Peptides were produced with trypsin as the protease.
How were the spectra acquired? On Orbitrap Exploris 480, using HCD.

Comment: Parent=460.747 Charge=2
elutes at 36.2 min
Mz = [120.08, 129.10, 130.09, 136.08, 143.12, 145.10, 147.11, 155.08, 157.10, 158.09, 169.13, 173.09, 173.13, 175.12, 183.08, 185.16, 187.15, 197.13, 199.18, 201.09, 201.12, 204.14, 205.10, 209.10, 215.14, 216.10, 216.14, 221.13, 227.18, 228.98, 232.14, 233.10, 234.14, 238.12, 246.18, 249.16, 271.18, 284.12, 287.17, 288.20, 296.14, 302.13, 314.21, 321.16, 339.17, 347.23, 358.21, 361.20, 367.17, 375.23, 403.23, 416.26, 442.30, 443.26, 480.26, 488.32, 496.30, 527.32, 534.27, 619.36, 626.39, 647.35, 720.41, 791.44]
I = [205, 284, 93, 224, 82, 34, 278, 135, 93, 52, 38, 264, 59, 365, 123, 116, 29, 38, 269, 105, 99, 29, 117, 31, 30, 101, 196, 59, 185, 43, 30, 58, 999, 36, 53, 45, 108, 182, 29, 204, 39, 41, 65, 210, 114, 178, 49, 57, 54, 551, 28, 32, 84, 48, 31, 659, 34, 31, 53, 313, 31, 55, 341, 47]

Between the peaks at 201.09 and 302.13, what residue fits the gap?
Gap 101.04: threonine (T), residue mass 101.05.

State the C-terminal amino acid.
Arginine, written R.

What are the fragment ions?
175.12  y1
288.20  y2
375.23  y3
488.32  y4
619.36  y5
720.41  y6
791.44  y7
201.09  b2
302.13  b3
158.09  y1-NH3
271.18  y2-NH3
358.21  y3-NH3
183.08  b2-H2O
284.12  b3-H2O
173.09  a2
314.21  internal-ISL

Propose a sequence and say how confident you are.
EATMISLR
Confidence in the match: 0.99

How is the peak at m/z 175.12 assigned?
The ion at m/z 175.12 is y1, corresponding to the last residue (R), charge 1+.

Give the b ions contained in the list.
b2 and b3.